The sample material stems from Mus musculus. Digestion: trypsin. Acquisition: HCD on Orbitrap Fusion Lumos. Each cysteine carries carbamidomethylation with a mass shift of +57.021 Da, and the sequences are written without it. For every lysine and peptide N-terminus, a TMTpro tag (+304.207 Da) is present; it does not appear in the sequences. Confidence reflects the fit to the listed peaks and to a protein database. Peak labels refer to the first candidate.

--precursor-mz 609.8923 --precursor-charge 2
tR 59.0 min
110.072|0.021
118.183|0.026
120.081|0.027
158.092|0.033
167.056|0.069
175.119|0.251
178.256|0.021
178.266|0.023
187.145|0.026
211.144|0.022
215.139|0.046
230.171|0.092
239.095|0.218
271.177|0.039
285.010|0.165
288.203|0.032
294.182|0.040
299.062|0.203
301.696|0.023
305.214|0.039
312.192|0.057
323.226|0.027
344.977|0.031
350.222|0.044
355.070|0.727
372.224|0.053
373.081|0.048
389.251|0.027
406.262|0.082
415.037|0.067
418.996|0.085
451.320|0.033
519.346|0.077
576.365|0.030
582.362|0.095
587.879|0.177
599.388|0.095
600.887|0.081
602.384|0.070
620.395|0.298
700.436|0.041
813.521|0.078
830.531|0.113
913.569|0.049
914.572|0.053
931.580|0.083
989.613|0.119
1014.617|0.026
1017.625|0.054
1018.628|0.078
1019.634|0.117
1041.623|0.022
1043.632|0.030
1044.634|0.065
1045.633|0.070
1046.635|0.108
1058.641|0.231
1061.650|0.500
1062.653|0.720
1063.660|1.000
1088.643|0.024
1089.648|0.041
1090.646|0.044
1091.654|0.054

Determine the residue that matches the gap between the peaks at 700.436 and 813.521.
It works out to 113.085, which fits leucine or isoleucine (L/I) (residue mass 113.084).

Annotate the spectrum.
y1-NH3 = 158.092, y1 = 175.119, y2-NH3 = 271.177, y2 = 288.203, internal LTP-H2O = 294.182, whole tag = 305.214, internal LTP = 312.192, y3-NH3 = 372.224, y3 = 389.251, b1 = 406.262, b2 = 519.346, y5-NH3 = 582.362, y5 = 599.388, p-H2O(2+) = 600.887, b3-H2O = 602.384, b3 = 620.395, y6 = 700.436, y7 = 813.521, b5 = 830.531, b6-H2O = 913.569, b6-H2O+i = 914.572, b6 = 931.580

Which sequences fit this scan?
TLTPLTLR
Probability correct: 99%

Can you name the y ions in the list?
y1, y2, y3, y5, y6 and y7.

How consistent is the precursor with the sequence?
Theory gives m/z 609.8907; the error is then +2.7 ppm.